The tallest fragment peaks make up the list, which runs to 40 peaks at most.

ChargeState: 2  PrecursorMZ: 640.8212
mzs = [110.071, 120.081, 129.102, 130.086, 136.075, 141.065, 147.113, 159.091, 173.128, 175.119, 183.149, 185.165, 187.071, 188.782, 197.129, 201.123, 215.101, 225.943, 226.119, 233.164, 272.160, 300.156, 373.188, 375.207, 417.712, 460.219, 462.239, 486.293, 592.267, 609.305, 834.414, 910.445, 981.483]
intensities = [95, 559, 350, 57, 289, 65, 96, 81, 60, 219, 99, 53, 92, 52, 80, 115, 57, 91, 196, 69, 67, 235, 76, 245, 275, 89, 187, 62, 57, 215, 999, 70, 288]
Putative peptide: ADIFPQFSPMK - 99%
PTMs: none
Species: Solanum lycopersicum
Observed mass: 1279.628 Da
Order not shown by the fragments: A1-D2, P5-Q6, P9-M10
Marked peaks:
147.113: y(1)
375.207: y(3)
462.239: y(4)
609.305: y(5)
834.414: y(7)
417.712: y(7)^2
981.483: y(8)
187.071: b(2)
300.156: b(3)
129.102: y(1)-H2O
130.086: y(1)-NH3
272.160: a(3)
226.119: int(PQ)
373.188: int(FPQ)
460.219: int(PQFS)
120.081: immonium F

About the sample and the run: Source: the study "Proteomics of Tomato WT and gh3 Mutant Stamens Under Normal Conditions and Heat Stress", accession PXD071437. Sample source (organism): Solanum lycopersicum. Sample details: strain: Micro-Tom; material: stamens from 10 mm floral buds. Protease: trypsin. The instrument in this experiment was Q Exactive.